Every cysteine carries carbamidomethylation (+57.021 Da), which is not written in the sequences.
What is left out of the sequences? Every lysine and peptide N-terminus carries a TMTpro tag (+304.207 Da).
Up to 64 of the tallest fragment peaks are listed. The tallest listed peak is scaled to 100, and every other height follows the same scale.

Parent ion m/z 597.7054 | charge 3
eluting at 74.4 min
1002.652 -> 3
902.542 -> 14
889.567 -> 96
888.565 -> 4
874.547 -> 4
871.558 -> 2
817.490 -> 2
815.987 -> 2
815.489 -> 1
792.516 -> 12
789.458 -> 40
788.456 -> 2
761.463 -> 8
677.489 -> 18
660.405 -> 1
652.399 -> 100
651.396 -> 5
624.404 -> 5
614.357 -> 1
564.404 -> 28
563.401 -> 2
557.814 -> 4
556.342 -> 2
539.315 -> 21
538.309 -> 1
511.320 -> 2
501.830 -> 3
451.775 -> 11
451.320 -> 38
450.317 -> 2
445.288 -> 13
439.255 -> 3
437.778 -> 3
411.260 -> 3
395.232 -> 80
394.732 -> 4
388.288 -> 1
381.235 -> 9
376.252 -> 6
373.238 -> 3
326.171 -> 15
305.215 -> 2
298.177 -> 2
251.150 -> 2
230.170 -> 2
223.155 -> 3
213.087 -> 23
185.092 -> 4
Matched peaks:
ion	m/z
y1 +K	451.320
y2 +I	564.404
y3 +I	677.489
y4 +D	792.516
y5 +P	889.567
y5 2+	445.288
y6 +I	1002.652
y6 2+	501.830
b1 +A	376.252
b2 +Y	539.315
b3 +L	652.399
b4 +H	789.458
b4 2+	395.232
b5 +I	902.542
b5 2+	451.775
b7 2+ +PD	557.814
b8 2+ +I	614.357
y5-H2O	871.558
a2	511.320
a3	624.404
a4	761.463
a5	874.547
int(PD-CO)	185.092
int(PD)	213.087
int(LH-CO)	223.155
int(LH)	251.150
int(IPD)	326.171
int(IPDI)	439.255
tag ion	305.215
ID: AYLHIPDIIK
Posterior probability: 0.99
Elemental formula: C73[13C]14H141N15[15N]4O20
Monoisotopic mass: 1790.0951 Da
Precursor error: -0.4 ppm
Intensity explained: 92%
Peptide ends: one end was not made by the enzyme

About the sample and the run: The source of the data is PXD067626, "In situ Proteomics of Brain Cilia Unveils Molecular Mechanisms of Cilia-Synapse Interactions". Source organism: Mus musculus. Experimental condition: extract: streptavidin-enriched biotinylated proteins; fraction: fraction 9. Proteins were cut into peptides with trypsin. MS2 fragmentation method: HCD.